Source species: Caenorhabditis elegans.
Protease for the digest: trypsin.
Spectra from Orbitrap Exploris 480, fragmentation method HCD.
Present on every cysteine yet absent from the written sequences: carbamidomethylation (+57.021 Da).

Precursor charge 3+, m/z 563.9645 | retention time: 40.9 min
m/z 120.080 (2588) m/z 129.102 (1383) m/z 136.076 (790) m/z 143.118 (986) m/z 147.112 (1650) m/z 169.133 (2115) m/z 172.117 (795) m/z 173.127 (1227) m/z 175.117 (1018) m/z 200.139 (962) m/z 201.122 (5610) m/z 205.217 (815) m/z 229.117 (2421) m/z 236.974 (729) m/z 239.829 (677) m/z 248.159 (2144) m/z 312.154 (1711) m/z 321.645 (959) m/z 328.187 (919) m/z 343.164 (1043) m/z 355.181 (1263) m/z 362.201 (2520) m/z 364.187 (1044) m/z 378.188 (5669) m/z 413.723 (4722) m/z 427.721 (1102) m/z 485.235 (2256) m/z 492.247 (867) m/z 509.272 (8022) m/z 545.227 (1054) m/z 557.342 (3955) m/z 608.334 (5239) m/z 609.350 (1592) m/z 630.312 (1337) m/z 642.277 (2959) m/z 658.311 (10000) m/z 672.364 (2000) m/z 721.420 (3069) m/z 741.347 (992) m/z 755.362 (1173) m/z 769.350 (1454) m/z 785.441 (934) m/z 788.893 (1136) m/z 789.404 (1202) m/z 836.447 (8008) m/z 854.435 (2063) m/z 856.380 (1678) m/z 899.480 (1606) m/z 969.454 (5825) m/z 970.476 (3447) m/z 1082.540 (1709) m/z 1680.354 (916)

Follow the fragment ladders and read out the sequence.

The precursor ion (m/z 563.9645, charge 3+) has a neutral mass of 1688.872 Da.

With water plus a proton (19.018) as the starting point, the y ladder from the C-terminus reads:
y1 147.112: +128.094 = K
y2 248.159: +101.047 = T
y3 362.201: +114.042 = N
y4 509.272: +147.071 = F
y5 608.334: +99.062 = V
y6 721.420: +113.086 = L/I
y7 836.447: +115.027 = D
From the last y ion to the whole peptide (MH+): 853.43 = unidentified residues

b series from the N-terminal end, starting value H+ (1.007):
b2 201.122: +200.115 = a gap that may be L/I + S, or T + V (this step gives no order)
b ion 658.311: +457.189 = unidentified residues
b ion 755.362: +97.051 = P
b ion 854.435: +99.073 = V
b ion 969.454: +115.019 = D
b ion 1082.540: +113.086 = L/I

That gives [200.115][457.189]PVDLVFNTK; these steps do not settle the rest. L = Leu or Ile.

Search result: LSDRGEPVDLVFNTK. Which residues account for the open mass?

The gap of 200.115 is LS, calculated 200.116.
The gap of 457.189 is DRGE, calculated 457.192.
Calculated mass 1688.873 Da; observed 1688.872 Da.

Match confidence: firm, 99%
Peaks accounted for: 120.080 -> immonium F | 129.102 -> y1-H2O | 147.112 -> y1 | 173.127 -> a2 | 201.122 -> b2 | 229.117 -> int DL | 248.159 -> y2 | 312.154 -> int PVD | 328.187 -> int VDL | 362.201 -> y3 | 378.188 -> b7++ | 427.721 -> b8++ | 485.235 -> b9++ | 492.247 -> y4-NH3 | 509.272 -> y4 | 608.334 -> y5 | 630.312 -> a6 | 658.311 -> b6 | 721.420 -> y6 | 755.362 -> b7 | 788.893 -> y14++ | 836.447 -> y7 | 854.435 -> b8 | 969.454 -> b9 | 1082.540 -> b10